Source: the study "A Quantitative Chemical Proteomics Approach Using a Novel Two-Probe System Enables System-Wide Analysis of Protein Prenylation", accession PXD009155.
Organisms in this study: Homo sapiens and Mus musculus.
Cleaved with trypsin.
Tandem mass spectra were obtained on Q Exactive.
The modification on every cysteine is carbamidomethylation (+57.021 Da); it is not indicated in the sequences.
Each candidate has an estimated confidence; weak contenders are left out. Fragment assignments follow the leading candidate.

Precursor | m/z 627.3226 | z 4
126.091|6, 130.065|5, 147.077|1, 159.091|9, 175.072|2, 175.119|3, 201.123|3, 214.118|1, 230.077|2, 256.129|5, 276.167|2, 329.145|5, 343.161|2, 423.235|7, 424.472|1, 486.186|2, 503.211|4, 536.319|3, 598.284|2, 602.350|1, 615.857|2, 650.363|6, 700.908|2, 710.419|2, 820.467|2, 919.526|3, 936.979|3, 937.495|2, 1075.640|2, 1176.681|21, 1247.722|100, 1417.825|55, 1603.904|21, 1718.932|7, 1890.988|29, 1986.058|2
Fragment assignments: 175.119 (y1 +R), 276.167 (y2 +T), 423.235 (y3 +F), 536.319 (y4 +I), 650.363 (y5 +N), 820.467 (y7 +GI), 1075.640 (y9 +RV), 1176.681 (y10 +T), 1247.722 (y11 +A), 1417.825 (y12 +K[Acetyl]), 1603.904 (y13 +W), 1718.932 (y14 +D), 1890.988 (y16 +GD), 175.072 (b2 +SS), 503.211 (b5 +VND), 615.857 (y11-NH3++), 700.908 (y12-NH3++), 1986.058 (y17-H2O), 256.129 (b3-H2O), 486.186 (b5-NH3), 598.284 (b6-H2O), 147.077 (a2), 214.118 (int. VN), 230.077 (int. ND), 329.145 (int. VND), 343.161 (int. NDI), 126.091 (immonium K(ac)-NH3), 159.091 (immonium W)
Match: SSVNDIGDDWK[Acetyl]ATRVGINIFTR
Est. probability: 70%
Other candidates: anything else [30%]